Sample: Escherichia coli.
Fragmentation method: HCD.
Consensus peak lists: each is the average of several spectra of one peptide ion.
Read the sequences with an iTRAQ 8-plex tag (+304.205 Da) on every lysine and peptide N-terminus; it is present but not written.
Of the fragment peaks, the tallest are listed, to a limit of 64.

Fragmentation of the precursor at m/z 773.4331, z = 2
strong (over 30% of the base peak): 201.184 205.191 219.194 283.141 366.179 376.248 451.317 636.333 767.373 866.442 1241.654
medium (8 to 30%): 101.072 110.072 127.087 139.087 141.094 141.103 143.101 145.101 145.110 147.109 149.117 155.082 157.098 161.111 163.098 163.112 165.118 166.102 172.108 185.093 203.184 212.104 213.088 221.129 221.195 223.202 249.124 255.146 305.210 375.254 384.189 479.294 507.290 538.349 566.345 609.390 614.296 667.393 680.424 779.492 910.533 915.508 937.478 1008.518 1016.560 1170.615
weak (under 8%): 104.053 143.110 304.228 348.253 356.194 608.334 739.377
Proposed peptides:
* AMEMVAASK (confidence 0.99)
Modifications: only the fixed ones
Molecular formula: C52[13C]14H116N16[15N]2O19S2
Matched intensity: 33%
Bonds covered: 8 of 8
Protein match: ATP synthase gamma chain (atpG, P0ABA6)
Peak identities: 104.053 = M immonium | 305.210 = cleaved tag | 348.253 = a1 | 376.248 = b1 | 451.317 = y1 | 479.294 = a2 | 507.290 = b2 | 538.349 = y2 | 608.334 = a3 | 609.390 = y3 | 636.333 = b3 | 680.424 = y4 | 739.377 = a4 | 767.373 = b4 | 779.492 = y5 | 866.442 = b5 | 910.533 = y6 | 937.478 = b6 | 1008.518 = b7 | 1170.615 = y8